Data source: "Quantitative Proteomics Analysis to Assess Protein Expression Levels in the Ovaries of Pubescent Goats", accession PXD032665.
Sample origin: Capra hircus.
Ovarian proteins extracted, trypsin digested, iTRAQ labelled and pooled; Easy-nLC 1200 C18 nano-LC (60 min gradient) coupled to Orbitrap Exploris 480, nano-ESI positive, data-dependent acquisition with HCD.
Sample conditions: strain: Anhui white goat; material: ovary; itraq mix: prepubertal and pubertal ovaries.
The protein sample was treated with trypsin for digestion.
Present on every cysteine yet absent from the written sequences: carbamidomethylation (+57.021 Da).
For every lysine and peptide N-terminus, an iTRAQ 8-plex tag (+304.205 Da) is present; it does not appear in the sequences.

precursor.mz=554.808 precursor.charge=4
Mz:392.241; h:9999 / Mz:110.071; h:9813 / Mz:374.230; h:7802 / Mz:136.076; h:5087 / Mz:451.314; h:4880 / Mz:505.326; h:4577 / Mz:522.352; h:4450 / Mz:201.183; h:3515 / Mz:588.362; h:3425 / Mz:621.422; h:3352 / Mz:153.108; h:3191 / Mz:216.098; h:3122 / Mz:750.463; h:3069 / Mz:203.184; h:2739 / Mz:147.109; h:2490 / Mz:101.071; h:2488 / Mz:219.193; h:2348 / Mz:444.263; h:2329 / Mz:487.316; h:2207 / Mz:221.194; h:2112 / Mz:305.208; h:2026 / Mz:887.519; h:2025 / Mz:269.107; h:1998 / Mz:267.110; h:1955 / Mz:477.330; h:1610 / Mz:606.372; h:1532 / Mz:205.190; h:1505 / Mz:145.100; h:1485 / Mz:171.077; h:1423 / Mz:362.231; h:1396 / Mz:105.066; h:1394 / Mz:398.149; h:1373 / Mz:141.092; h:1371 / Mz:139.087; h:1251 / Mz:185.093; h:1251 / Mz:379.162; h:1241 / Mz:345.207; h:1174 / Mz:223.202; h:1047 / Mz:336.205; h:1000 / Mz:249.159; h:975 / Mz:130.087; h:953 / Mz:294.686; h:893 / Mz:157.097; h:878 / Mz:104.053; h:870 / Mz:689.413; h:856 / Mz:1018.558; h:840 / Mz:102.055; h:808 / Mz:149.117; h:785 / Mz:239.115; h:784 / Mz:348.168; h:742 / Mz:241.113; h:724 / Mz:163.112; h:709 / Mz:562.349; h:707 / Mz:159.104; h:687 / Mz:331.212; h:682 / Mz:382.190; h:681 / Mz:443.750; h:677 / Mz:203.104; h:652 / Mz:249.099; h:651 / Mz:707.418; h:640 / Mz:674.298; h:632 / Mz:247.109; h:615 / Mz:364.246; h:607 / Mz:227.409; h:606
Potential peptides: {"SLTTSQYLMHEVAK": "very high, 99%"}
Molecular formula: C84[13C]14H162N24[15N]2O29S | Calculated mass: 2215.2132 Da | Explained intensity: 60% | Bond coverage: 10 of 13 | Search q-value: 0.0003 | Precursor neutral mass: 2215.203 Da
Ions assigned:
Mz:392.241; h:9999; assignment:b1 / Mz:110.071; h:9813; assignment:H immonium / Mz:374.230; h:7802; assignment:none / Mz:136.076; h:5087; assignment:Y immonium / Mz:451.314; h:4880; assignment:y1 / Mz:505.326; h:4577; assignment:b2 / Mz:522.352; h:4450; assignment:y2 / Mz:201.183; h:3515; assignment:none / Mz:588.362; h:3425; assignment:b3-H2O / Mz:621.422; h:3352; assignment:y3 / Mz:153.108; h:3191; assignment:none / Mz:216.098; h:3122; assignment:internal SQ / Mz:750.463; h:3069; assignment:y4 / Mz:203.184; h:2739; assignment:none / Mz:147.109; h:2490; assignment:none / Mz:101.071; h:2488; assignment:Q immonium / Mz:219.193; h:2348; assignment:none / Mz:444.263; h:2329; assignment:y5²⁺ / Mz:487.316; h:2207; assignment:b2-H2O / Mz:221.194; h:2112; assignment:none / Mz:305.208; h:2026; assignment:intact tag / Mz:887.519; h:2025; assignment:y5 / Mz:269.107; h:1998; assignment:internal MH / Mz:267.110; h:1955; assignment:internal HE / Mz:477.330; h:1610; assignment:a2 / Mz:606.372; h:1532; assignment:b3 / Mz:205.190; h:1505; assignment:none / Mz:145.100; h:1485; assignment:none / Mz:171.077; h:1423; assignment:none / Mz:362.231; h:1396; assignment:none / Mz:105.066; h:1394; assignment:none / Mz:398.149; h:1373; assignment:internal MHE / Mz:141.092; h:1371; assignment:none / Mz:139.087; h:1251; assignment:none / Mz:185.093; h:1251; assignment:none / Mz:379.162; h:1241; assignment:none / Mz:345.207; h:1174; assignment:none / Mz:223.202; h:1047; assignment:none / Mz:336.205; h:1000; assignment:none / Mz:249.159; h:975; assignment:none / Mz:130.087; h:953; assignment:none / Mz:294.686; h:893; assignment:none / Mz:157.097; h:878; assignment:none / Mz:104.053; h:870; assignment:M immonium / Mz:689.413; h:856; assignment:b4-H2O / Mz:1018.558; h:840; assignment:y6 / Mz:102.055; h:808; assignment:E immonium / Mz:149.117; h:785; assignment:none / Mz:239.115; h:784; assignment:none / Mz:348.168; h:742; assignment:none / Mz:241.113; h:724; assignment:none / Mz:163.112; h:709; assignment:none / Mz:562.349; h:707; assignment:none / Mz:159.104; h:687; assignment:none / Mz:331.212; h:682; assignment:none / Mz:382.190; h:681; assignment:internal LMH / Mz:443.750; h:677; assignment:none / Mz:203.104; h:652; assignment:none / Mz:249.099; h:651; assignment:internal HE-H2O / Mz:707.418; h:640; assignment:b4 / Mz:674.298; h:632; assignment:none / Mz:247.109; h:615; assignment:none / Mz:364.246; h:607; assignment:a1 / Mz:227.409; h:606; assignment:none